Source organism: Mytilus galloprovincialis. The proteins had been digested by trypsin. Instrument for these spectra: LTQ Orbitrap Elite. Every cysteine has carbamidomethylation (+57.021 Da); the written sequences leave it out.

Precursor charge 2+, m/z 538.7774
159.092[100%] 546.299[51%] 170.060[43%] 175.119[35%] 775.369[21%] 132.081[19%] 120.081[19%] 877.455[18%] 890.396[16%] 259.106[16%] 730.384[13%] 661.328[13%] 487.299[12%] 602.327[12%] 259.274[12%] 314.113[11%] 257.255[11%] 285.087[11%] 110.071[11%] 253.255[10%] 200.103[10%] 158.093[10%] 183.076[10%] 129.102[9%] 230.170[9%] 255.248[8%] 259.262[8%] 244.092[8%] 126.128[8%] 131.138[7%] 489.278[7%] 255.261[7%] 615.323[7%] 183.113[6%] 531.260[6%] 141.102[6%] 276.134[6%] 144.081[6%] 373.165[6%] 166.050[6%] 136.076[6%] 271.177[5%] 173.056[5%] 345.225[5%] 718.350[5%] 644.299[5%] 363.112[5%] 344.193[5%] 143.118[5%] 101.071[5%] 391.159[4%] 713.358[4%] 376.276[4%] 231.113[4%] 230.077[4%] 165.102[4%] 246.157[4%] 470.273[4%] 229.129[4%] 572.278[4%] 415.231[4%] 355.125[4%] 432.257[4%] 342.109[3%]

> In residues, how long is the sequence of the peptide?
It contains 9 residues.

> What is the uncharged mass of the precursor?
It is 1075.540 Da, since (m/z − 1.00728) × 2 gives that value.

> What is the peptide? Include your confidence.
{"AQFQDQLAR": "very strong"}

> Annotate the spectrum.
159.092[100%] [?] 546.299[51%] [?] 170.060[43%] [?] 175.119[35%] [y1] 775.369[21%] [?] 132.081[19%] [?] 120.081[19%] [immonium F] 877.455[18%] [y7] 890.396[16%] [?] 259.106[16%] [?] 730.384[13%] [y6] 661.328[13%] [?] 487.299[12%] [y4] 602.327[12%] [y5] 259.274[12%] [?] 314.113[11%] [?] 257.255[11%] [?] 285.087[11%] [?] 110.071[11%] [?] 253.255[10%] [?] 200.103[10%] [b2] 158.093[10%] [y1-NH3] 183.076[10%] [b2-NH3] 129.102[9%] [?] 230.170[9%] [?] 255.248[8%] [?] 259.262[8%] [?] 244.092[8%] [?] 126.128[8%] [?] 131.138[7%] [?] 489.278[7%] [?] 255.261[7%] [?] 615.323[7%] [?] 183.113[6%] [?] 531.260[6%] [?] 141.102[6%] [?] 276.134[6%] [?] 144.081[6%] [?] 373.165[6%] [?] 166.050[6%] [?] 136.076[6%] [?] 271.177[5%] [?] 173.056[5%] [?] 345.225[5%] [?] 718.350[5%] [?] 644.299[5%] [?] 363.112[5%] [?] 344.193[5%] [?] 143.118[5%] [?] 101.071[5%] [immonium Q] 391.159[4%] [internal FQD] 713.358[4%] [y6-NH3] 376.276[4%] [?] 231.113[4%] [?] 230.077[4%] [?] 165.102[4%] [?] 246.157[4%] [y2] 470.273[4%] [y4-NH3] 229.129[4%] [y2-NH3] 572.278[4%] [?] 415.231[4%] [?] 355.125[4%] [?] 432.257[4%] [?] 342.109[3%] [?]

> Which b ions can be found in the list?
b2.

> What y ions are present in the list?
y1, y2, y4, y5, y6 and y7.